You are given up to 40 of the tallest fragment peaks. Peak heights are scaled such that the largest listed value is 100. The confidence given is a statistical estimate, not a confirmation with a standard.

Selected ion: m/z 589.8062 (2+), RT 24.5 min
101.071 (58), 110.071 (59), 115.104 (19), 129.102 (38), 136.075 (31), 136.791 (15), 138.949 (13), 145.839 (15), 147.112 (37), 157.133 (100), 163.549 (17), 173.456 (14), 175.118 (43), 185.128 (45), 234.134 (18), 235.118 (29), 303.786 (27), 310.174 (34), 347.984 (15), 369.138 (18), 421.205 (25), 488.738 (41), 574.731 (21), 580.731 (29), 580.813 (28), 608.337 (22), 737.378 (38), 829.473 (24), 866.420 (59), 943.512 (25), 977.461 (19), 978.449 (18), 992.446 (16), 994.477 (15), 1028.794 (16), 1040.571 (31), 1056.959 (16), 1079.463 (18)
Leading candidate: ALQEEAVQYK
Conf.: near certain, 99%
Error: -0.0 ppm
Matched intensity: 51%
Cleavages seen: 6 of 9
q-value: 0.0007
Annotated peaks:
157.133,a2
866.420,y7
101.071,imm. Q
185.128,b2
488.738,y8-H2O++
737.378,y6
129.102,y1-H2O
147.112,y1
310.174,y2
136.075,imm. Y
421.205,y3-NH3
608.337,y5
977.461,y8-NH3
994.477,y8

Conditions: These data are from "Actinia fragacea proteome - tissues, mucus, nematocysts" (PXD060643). The sample under study is from Actinia fragacea. Sample details: extract: SDT buffer protein extract, trypsin digest. Digest: trypsin. Acquired on Q Exactive HF.